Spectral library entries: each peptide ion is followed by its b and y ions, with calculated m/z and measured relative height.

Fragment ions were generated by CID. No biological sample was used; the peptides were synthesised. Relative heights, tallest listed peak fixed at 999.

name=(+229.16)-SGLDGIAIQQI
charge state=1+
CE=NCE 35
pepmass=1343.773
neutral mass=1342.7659
487.308 : 60 b3
602.335 : 999 b4
659.356 : 210 b5
742.446 : 10 y7
772.440 : 490 b6
843.477 : 819 b7
956.561 : 789 b8
1027.578 : 10 y10
1084.620 : 589 b9
1212.679 : 549 b10

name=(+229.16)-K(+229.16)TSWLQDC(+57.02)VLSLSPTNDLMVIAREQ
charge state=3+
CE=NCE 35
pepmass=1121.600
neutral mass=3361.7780
432.220 : 40 y3
481.297 : 20 b4(2+)
503.257 : 100 y4
537.784 : 20 y9(2+)
587.428 : 40 b1
601.869 : 80 b6(2+)
616.341 : 160 y5
659.382 : 360 b7(2+)
693.856 : 140 y12(2+)
715.410 : 140 y6
737.372 : 40 y13(2+)
739.397 : 240 b8(2+)
775.508 : 60 b3
788.932 : 400 b9(2+)
793.914 : 20 y14(2+)
845.474 : 999 b10(2+)
888.990 : 300 b11(2+)
893.972 : 40 y16(2+)
945.532 : 120 b12(2+)
959.534 : 140 y8
961.587 : 60 b4
989.048 : 420 b13(2+)
1023.522 : 40 y18(2+)
1074.671 : 120 b5
1088.098 : 40 b15(2+)
1145.064 : 40 y20(2+)
1188.604 : 60 y10
1202.730 : 240 b6
1259.175 : 60 b18(2+)
1289.652 : 40 y11
1317.757 : 80 b7
1324.695 : 220 b19(2+)
1374.229 : 160 b20(2+)
1386.705 : 839 y12
1388.686 : 120 y24(2+)
1430.771 : 380 b21(2+)
1466.290 : 80 b22(2+)
1473.737 : 659 y13
1477.787 : 80 b8
1544.340 : 20 b23(2+)
1576.856 : 60 b9
1586.821 : 120 y14
1608.862 : 60 b24(2+)
1673.853 : 160 y15
1689.940 : 60 b10
1786.937 : 60 y16
1890.056 : 40 b12
1977.088 : 40 b13

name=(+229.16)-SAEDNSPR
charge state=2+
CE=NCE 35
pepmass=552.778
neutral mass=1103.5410
175.119 : 30 y1
272.172 : 50 y2
317.202 : 40 b1
359.204 : 20 y3
388.239 : 30 b2
473.247 : 939 y4
517.282 : 170 b3
588.274 : 90 y5
632.309 : 999 b4
717.316 : 20 y6
746.352 : 80 b5
788.353 : 50 y7
833.384 : 160 b6
930.437 : 40 b7

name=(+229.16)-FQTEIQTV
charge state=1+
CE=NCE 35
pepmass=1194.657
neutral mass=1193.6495
377.239 : 40 b1
505.297 : 130 b2
606.345 : 110 b3
735.387 : 919 b4
818.425 : 10 y7
848.472 : 909 b5
976.530 : 999 b6
1077.578 : 599 b7

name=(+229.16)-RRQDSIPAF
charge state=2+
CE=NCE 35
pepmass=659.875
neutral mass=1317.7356
237.123 : 20 y2
334.176 : 250 y3
386.271 : 40 b1
393.233 : 999 b4(2+)
436.749 : 180 b5(2+)
447.260 : 30 y4
467.243 : 20 y8(2+)
493.291 : 280 b6(2+)
534.292 : 30 y5
541.817 : 90 b7(2+)
542.372 : 120 b2
577.336 : 330 b8(2+)
670.431 : 20 b3
785.458 : 160 b4
872.490 : 10 b5
933.479 : 50 y8
985.574 : 50 b6

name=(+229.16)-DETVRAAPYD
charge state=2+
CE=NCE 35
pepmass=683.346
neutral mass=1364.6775
297.108 : 50 y2
345.197 : 250 b1
346.672 : 30 y6(2+)
394.161 : 270 y3
396.206 : 20 y7(2+)
415.732 : 250 b5(2+)
446.730 : 10 y8(2+)
451.251 : 180 b6(2+)
465.198 : 90 y4
474.240 : 140 b2
486.769 : 360 b7(2+)
511.251 : 30 y9(2+)
535.296 : 120 b8(2+)
536.235 : 120 y5
575.287 : 200 b3
616.827 : 999 b9(2+)
692.336 : 40 y6
791.405 : 70 y7
830.457 : 70 b5
892.452 : 210 y8
901.494 : 90 b6
972.531 : 140 b7
1021.495 : 320 y9
1069.584 : 10 b8

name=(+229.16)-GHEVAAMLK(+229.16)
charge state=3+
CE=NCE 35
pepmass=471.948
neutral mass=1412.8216
245.184 : 20 y2(2+)
277.150 : 50 b3(2+)
310.704 : 60 y3(2+)
326.684 : 220 b4(2+)
346.222 : 10 y4(2+)
362.203 : 519 b5(2+)
376.276 : 629 y1
381.741 : 20 y5(2+)
397.722 : 999 b6(2+)
424.251 : 20 b2
463.242 : 719 b7(2+)
489.360 : 509 y2
519.784 : 370 b8(2+)
553.293 : 20 b3
620.400 : 250 y3
652.362 : 40 b4
691.437 : 110 y4
723.399 : 20 b5
762.474 : 70 y5
794.436 : 50 b6
925.476 : 20 b7

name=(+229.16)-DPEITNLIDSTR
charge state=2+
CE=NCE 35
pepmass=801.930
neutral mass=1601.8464
276.167 : 10 y2
345.197 : 619 b1
363.199 : 370 y3
442.250 : 20 b2
478.226 : 40 y4
571.292 : 220 b3
591.310 : 40 y5
629.836 : 20 y11(2+)
684.377 : 130 b4
704.394 : 40 y6
785.424 : 70 b5
818.437 : 50 y7
899.467 : 120 b6
919.484 : 140 y8
1012.551 : 140 b7
1032.568 : 160 y9
1125.635 : 110 b8
1161.611 : 20 y10
1240.662 : 430 b9
1258.664 : 999 y11
1327.694 : 20 b10
1428.742 : 30 b11

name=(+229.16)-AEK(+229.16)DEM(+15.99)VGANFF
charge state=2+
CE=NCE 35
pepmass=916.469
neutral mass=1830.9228
589.810 : 143 b6(2+)
639.344 : 214 b7(2+)
667.855 : 214 b8(2+)
703.374 : 357 b9(2+)
760.395 : 785 b10(2+)
787.508 : 214 b3
833.929 : 999 b11(2+)
1031.577 : 143 b5
1178.613 : 71 b6
1277.681 : 71 b7

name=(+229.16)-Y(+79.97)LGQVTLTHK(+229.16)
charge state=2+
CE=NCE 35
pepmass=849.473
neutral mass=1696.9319
376.276 : 999 y1
464.295 : 20 y6(2+)
473.200 : 400 b1
513.335 : 380 y2
528.324 : 20 y7(2+)
556.835 : 30 y8(2+)
586.284 : 180 b2
613.377 : 70 y9(2+)
614.382 : 460 y3
643.305 : 170 b3
661.839 : 60 b9(2+)
727.466 : 320 y4
771.364 : 809 b4
828.514 : 589 y5
870.432 : 270 b5
927.582 : 260 y6
971.480 : 40 b6
1055.641 : 110 y7
1084.564 : 90 b7
1112.662 : 300 y8
1185.612 : 40 b8
1225.747 : 270 y9
1322.671 : 430 b9

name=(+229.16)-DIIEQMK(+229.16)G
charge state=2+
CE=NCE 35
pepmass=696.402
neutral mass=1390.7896
345.197 : 849 b1
346.702 : 20 y4(2+)
433.297 : 290 y2
458.281 : 709 b2
564.338 : 330 y3
571.365 : 599 b3
658.886 : 999 b7(2+)
692.396 : 20 y4
700.408 : 180 b4
821.439 : 699 y5
828.466 : 310 b5
934.523 : 609 y6
959.507 : 200 b6
1047.607 : 400 y7

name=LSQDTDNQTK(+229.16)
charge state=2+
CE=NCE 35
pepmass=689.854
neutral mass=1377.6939
329.182 : 21 b3
376.276 : 639 y1
444.209 : 134 b4
477.323 : 999 y2
525.767 : 31 y7(2+)
545.257 : 113 b5
589.796 : 484 y8(2+)
605.382 : 309 y3
633.312 : 196 y9(2+)
660.284 : 299 b6
719.425 : 288 y4
774.326 : 82 b7
834.452 : 319 y5
902.385 : 216 b8
935.500 : 309 y6
1003.433 : 206 b9
1050.526 : 278 y7
1178.585 : 21 y8

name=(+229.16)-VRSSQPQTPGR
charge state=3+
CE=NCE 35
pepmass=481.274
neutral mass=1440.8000
175.119 : 377 y1
215.624 : 38 y4(2+)
243.174 : 151 b2(2+)
286.690 : 38 b3(2+)
328.180 : 283 y6(2+)
329.239 : 452 b1
330.206 : 189 b4(2+)
392.209 : 57 y7(2+)
394.235 : 603 b5(2+)
430.241 : 452 y4
435.725 : 189 y8(2+)
442.761 : 339 b6(2+)
506.790 : 773 b7(2+)
557.314 : 905 b8(2+)
558.299 : 434 y5
572.372 : 57 b3
605.841 : 75 b9(2+)
634.351 : 999 b10(2+)
655.352 : 886 y6
659.404 : 151 b4
783.411 : 38 y7
787.462 : 264 b5
870.443 : 57 y8
957.475 : 38 y9

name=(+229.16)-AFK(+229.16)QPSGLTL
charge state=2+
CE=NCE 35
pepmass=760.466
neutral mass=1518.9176
301.207 : 50 b1
403.255 : 50 y4
448.276 : 50 b2
515.826 : 40 b5(2+)
559.342 : 230 b6(2+)
587.853 : 709 b7(2+)
644.395 : 999 b8(2+)
694.919 : 849 b9(2+)
715.398 : 20 y7
805.534 : 130 b3
933.592 : 360 b4
1072.656 : 80 y8
1117.677 : 20 b6
1174.698 : 20 b7
1219.725 : 120 y9
1287.782 : 30 b8